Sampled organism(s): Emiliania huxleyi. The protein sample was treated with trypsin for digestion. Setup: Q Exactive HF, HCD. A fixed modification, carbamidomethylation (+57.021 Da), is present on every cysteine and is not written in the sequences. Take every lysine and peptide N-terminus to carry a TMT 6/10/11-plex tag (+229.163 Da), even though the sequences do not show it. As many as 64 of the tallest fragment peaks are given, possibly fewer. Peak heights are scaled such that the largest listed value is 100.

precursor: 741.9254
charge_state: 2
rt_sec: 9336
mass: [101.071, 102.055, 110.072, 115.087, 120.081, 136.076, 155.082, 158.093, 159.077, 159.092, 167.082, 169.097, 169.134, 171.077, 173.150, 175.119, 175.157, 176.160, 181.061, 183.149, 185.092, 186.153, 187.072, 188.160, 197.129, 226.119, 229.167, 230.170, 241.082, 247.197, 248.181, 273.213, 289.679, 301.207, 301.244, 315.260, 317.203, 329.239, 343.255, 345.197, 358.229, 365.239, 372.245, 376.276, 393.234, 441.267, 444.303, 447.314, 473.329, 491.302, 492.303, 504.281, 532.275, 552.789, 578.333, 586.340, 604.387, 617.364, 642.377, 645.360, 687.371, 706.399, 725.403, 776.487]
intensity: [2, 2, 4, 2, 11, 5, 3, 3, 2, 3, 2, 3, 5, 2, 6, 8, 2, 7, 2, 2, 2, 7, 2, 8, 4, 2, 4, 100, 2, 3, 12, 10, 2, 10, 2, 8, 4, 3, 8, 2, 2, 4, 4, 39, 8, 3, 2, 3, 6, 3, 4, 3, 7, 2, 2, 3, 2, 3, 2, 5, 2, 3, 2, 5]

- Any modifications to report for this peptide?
  The answer is no.

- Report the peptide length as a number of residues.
  Peptide length = 9 residues.

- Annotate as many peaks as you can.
  y1 +K at 376.276, y2 +D at 491.302, y3 +S at 578.333, y4 +F at 725.403, b1 +A at 301.207, b2 +A at 372.245, b3 +C at 532.275, b4 +L at 645.360, a1 at 273.213, a3 at 504.281, a4 at 617.364, imm F at 120.081, tag ion at 230.170

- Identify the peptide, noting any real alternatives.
  AACLLFSDK
Confidence: 0.99
Alternative assignments: nothing close

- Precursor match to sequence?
  The computed m/z is 741.9232; the error is therefore +3.0 ppm.